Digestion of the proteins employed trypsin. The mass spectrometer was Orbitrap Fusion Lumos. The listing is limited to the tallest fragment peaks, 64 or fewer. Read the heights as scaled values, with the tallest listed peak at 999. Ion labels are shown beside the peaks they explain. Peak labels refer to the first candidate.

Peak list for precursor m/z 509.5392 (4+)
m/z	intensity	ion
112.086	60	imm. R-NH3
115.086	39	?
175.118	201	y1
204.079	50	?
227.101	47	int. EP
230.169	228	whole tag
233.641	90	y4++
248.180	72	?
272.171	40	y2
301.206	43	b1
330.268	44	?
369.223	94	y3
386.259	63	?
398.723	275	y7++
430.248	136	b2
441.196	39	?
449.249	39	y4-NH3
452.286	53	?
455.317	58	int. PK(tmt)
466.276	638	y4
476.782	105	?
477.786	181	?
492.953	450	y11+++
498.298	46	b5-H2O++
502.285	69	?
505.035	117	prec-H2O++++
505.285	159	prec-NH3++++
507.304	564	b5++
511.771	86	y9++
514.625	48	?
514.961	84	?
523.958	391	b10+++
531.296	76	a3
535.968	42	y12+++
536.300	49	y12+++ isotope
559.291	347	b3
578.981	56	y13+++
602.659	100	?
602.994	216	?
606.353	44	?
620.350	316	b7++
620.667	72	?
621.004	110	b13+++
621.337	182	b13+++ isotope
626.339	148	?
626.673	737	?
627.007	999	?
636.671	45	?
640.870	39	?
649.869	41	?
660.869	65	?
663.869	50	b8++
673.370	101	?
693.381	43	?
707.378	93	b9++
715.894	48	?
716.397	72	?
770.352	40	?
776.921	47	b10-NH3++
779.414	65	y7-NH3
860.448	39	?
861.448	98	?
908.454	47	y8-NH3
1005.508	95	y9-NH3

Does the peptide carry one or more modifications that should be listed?
Yes, as follows: a TMT 6/10/11-plex tag on the N-terminus and a TMT 6/10/11-plex tag on K5.

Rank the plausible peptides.
(tmt)-AEEPK(tmt)PESSRPPPR
Match confidence: 99%
Not ruled out: none found

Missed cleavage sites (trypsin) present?
The peptide contains none.

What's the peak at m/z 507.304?
The signal at m/z 507.304 is annotated b5++: the first 5 residues (AEEPK), charge 2+.

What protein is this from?
Ubiquinone biosynthesis protein (COQ9, A0ABI7VW78), residues 166 to 179.